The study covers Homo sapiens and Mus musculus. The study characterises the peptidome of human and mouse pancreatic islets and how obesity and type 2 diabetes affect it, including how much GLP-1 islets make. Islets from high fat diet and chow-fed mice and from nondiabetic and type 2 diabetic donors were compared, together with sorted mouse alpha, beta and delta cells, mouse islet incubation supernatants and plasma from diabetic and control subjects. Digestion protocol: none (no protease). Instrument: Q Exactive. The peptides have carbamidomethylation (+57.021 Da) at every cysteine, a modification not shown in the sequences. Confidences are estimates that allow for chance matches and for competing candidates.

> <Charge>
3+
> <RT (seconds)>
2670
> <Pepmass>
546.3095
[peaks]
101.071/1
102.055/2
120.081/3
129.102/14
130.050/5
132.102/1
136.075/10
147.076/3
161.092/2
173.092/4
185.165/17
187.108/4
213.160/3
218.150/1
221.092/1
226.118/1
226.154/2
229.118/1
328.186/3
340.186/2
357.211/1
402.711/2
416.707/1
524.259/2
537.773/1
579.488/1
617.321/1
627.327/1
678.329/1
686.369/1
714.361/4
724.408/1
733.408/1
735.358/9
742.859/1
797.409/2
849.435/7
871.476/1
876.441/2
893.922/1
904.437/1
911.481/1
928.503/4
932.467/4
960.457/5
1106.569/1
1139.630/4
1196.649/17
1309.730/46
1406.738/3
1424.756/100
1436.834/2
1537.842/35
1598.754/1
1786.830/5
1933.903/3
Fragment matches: 1424.756 [y14], 1309.730 [y13], 1537.842 [y15], 1196.649 [y12], 185.165 [a2], 1139.630 [y11], 173.092 [y2], 213.160 [b2], 1406.738 [y14-18], 328.186 [b3], 911.481 [y9-18], 101.071 [imm Q], 724.408 [b14-17^2], 229.118 [internal LD]
Assignment: VLDLGPITRRGAQSPG
How sure: 0.90
PTMs: none | Elemental formula: C70H121N23O22 | Calculated mass: 1635.9057 Da | Precursor mass error: +0.6 ppm | Bond coverage: 6 of 15 | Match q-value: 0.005 | From protein: Pancreatic secretory granule membrane major glycoprotein GP2 (GP2, P55259) | Location: 494-509 | Taxon: Homo sapiens | Neutral mass: 1635.907 Da | Stretches of unproven order: P6-S14, P15-G16